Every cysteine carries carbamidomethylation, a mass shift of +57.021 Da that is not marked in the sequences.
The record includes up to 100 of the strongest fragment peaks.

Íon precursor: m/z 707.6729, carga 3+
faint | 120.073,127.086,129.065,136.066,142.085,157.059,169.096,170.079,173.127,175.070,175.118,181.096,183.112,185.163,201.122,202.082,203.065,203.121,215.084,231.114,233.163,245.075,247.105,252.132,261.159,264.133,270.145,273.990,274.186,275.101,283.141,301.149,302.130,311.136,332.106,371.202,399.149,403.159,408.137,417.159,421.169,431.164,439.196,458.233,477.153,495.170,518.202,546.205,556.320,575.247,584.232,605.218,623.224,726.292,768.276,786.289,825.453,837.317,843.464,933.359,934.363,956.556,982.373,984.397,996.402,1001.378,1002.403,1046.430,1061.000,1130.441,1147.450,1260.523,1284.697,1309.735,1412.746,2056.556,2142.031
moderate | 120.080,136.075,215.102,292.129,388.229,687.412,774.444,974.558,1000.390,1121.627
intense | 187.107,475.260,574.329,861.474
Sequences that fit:
#1 DVSDEYQYFLSSLVSNVR - 99%
Formula: C94H141N23O33 | Monoisotopic mass: 2120.0062 Da | Precursor mass error: -4.4 ppm | Cleavages seen: 16 of 17 | Organism: Homo sapiens
Assigned peaks: Imm-F = 120.08 | Imm-Y = 136.08 | int SS-H2O = 157.06 | int LS-CO = 173.13 | int SS = 175.07 | y1 = 175.12 | int LS-H2O = 183.11 | a2 = 187.11 | int LS = 201.12 | int SN = 202.08 | int SD = 203.07 | b2 = 215.10 | int FL-CO = 233.16 | int DE = 245.08 | int FL = 261.16 | int YQ-CO = 264.13 | y2 = 274.19 | int YF-CO = 283.14 | int YQ = 292.13 | int VSN = 301.15 | b3 = 302.13 | int YF = 311.14 | int SDE = 332.11 | y3-NH3 = 371.20 | y3 = 388.23 | b4-H2O = 399.15 | int EYQ-H2O = 403.16 | int DEY = 408.14 | b4 = 417.16 | int EYQ = 421.17 | int QYF = 439.20 | y4-NH3 = 458.23 | y4 = 475.26 | int SDEY = 495.17 | b5 = 546.21 | y5-H2O = 556.32 | y5 = 574.33 | int EYQY = 584.23 | y6 = 687.41 | y7 = 774.44 | b7 = 837.32 | y8-H2O = 843.46 | y8 = 861.47 | y9-H2O = 956.56 | y9 = 974.56 | b8-H2O = 982.37 | b8 = 1000.39 | p(2+) = 1061.00 | y10 = 1121.63 | b9 = 1147.45 | y11 = 1284.70 | y12 = 1412.75

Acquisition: The sample under study is from Homo sapiens. Digestion protease: trypsin. Fragmentation used: HCD.